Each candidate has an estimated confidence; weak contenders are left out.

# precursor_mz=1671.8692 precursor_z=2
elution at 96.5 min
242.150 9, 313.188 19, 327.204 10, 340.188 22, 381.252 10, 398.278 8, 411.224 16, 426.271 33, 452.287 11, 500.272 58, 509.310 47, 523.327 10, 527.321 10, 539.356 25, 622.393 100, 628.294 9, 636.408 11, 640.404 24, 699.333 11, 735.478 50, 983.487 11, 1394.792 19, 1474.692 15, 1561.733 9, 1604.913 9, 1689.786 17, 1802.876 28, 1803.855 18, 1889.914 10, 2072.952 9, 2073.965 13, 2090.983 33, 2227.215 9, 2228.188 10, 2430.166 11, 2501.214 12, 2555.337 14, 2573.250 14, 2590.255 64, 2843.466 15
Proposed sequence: AVAALLTIPEAEKSPLMSEFQSQISSNPELAA
Conf.: 0.90
Not ruled out: none close
Mods: none
Formula: C147H240N36O50S
Calculated mass: 3341.7065 Da
Precursor error: +5.2 ppm
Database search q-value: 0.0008
Organism: Homo sapiens
Neutral mass: 3341.724 Da
Peptide ends: one end was not made by the enzyme
Marked peaks: 622.39 -> b7-H2O | 2590.26 -> y24 | 500.27 -> y5 | 735.48 -> b8-H2O | 426.27 -> b5 | 539.36 -> b6 | 640.40 -> b7 | 340.19 -> int. IPE | 1394.79 -> b14 | 313.19 -> b4 | 411.22 -> int. IPEA | 2843.47 -> b27 | 2555.34 -> b24 | 242.15 -> b3 | 398.28 -> a5

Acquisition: Species: Homo sapiens. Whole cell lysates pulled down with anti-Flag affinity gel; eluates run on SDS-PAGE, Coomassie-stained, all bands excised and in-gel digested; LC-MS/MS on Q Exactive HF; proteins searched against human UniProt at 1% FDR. The sample: material: cells; extract: anti-Flag immunoprecipitation. Protein cleavage by trypsin. Measured on Q Exactive HF (HCD).